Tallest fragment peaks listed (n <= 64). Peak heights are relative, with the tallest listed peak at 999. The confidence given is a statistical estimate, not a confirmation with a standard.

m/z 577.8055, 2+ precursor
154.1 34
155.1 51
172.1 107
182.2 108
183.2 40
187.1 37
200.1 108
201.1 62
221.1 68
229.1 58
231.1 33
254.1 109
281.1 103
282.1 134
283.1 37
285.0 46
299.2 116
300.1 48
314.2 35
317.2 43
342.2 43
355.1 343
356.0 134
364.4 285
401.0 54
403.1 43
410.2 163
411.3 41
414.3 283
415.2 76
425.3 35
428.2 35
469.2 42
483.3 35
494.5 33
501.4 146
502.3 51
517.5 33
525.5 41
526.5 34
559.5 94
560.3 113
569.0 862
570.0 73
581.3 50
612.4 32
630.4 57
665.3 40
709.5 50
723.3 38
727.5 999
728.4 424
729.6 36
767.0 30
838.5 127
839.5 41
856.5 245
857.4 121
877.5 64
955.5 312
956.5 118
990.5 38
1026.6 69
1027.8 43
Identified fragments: 317.2 y3; 414.3 y4; 501.4 y5; 630.4 y6; 727.5 y7; 364.4 y7^2; 856.5 y8; 955.5 y9; 1026.6 y10; 200.1 b2; 299.2 b3; 428.2 b4; 483.3 y5-H2O; 612.4 y6-H2O; 182.2 b2-H2O; 281.1 b3-H2O; 282.1 b3-NH3; 410.2 b4-H2O; 723.3 b7-H2O; 877.5 b9-H2O; 990.5 b10-H2O; 172.1 a2; 838.5 b8 or y8-H2O; 569.0 parent-H2O^2; 415.2 y4+i; 502.3 y5+i; 728.4 y7+i; 857.4 y8+i; 956.5 y9+i; 1027.8 y10+i
Best candidate: QAVEPESPGLK [secure]
Modifications: none | Elemental formula: C50H83N13O18 | Precursor error: -1.3 ppm | Matched intensity: 72% | Bond coverage: 8 of 10 | Order taken from the database: G9-K11

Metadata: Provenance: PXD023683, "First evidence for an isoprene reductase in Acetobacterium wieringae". Pooled cell aggregates bead-beaten, 30 kDa filter washed, FASP with DTT/iodoacetamide and trypsin; nanoLC C18 30 min gradient, Orbitrap Fusion Lumos positive ESI data-dependent acquisition, label-free. Conditions of this sample: organism: enrichment culture (Acetobacterium wieringae and Comamonas sp.); material: cells; medium: H2/bicarbonate minimal medium; treatment: isoprene; time: 10 days. The enzyme used for digestion was trypsin. Acquisition details: instrument Orbitrap Fusion Lumos, fragmentation HCD. Fragment tolerance: 0.5 m/z.